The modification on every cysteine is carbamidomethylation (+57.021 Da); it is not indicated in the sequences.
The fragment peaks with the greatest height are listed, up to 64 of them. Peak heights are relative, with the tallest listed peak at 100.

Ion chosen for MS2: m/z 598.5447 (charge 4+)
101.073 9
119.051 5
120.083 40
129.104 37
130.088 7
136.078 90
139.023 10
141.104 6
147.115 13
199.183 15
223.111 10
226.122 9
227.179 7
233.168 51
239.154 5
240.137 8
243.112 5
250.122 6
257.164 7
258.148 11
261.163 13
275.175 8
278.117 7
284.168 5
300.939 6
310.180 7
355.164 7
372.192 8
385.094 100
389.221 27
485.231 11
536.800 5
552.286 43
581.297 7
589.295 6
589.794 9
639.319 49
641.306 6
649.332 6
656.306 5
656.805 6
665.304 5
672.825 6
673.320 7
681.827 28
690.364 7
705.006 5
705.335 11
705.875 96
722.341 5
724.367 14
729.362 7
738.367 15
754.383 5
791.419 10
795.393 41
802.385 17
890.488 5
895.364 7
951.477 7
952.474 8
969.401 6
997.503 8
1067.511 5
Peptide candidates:
1. FIQKDDQDRESINYSYNQK (prob. 99%)
Mods: none | Formula: C103H155N29O37 | Calculated mass: 2390.1139 Da | Precursor error: +15.0 ppm | Explained intensity: 54% | Bonds covered: 9 of 18 | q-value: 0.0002 | Residues whose order the peaks leave open: F1-I2, K4-S11, Y16-N17
Annotated peaks:
- 101.073: immonium Q
- 120.083: immonium F
- 129.104: y1-H2O
- 130.088: y1-NH3
- 136.078: immonium Y
- 147.115: y1
- 233.168: a2
- 243.112: internal NQ
- 250.122: internal NY-CO
- 257.164: y2-H2O
- 258.148: y2-NH3
- 261.163: b2
- 275.175: y2
- 278.117: internal NY
- 372.192: internal QKD
- 389.221: b3
- 552.286: y4
- 639.319: y5
- 672.825: b11-H2O++
- 673.320: b11-NH3++
- 681.827: b11++
- 729.362: b6-H2O
- 738.367: b12++
- 795.393: b13++
- 802.385: y6

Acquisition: The sample: material: bacterial cells; medium: meat simulation medium; time: exponential growth phase. Protein digestion was performed with trypsin. Spectra were acquired by HCD fragmentation; the instrument was Q Exactive HF-X.